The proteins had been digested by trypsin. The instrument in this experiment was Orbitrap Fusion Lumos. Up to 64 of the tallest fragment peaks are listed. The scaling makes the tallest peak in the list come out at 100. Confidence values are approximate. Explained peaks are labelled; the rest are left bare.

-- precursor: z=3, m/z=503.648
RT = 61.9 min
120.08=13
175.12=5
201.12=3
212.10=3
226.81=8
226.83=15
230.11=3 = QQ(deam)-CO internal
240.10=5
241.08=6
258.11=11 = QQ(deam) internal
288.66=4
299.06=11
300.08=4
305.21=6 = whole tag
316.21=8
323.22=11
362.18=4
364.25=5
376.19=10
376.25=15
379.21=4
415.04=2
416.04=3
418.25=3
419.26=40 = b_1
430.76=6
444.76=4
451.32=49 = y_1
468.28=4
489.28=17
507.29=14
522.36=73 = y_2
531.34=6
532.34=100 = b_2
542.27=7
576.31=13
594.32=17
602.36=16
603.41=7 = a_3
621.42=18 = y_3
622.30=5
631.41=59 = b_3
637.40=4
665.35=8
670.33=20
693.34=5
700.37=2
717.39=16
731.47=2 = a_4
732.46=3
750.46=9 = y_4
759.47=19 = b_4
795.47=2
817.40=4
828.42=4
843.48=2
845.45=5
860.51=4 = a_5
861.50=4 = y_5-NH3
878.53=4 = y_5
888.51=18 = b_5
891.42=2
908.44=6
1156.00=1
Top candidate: (tmtpro)-NLVQQ(deam)VAK(tmtpro)
Assignment confidence: high, 99%
Molecular formula: C55[13C]14H119N13[15N]4O19
Calculated monoisotopic mass: 1507.9219 Da
Explained intensity: 56%
Cleavages seen: 7 of 7
Measured neutral mass: 1507.922 Da
Order not shown by the fragments: none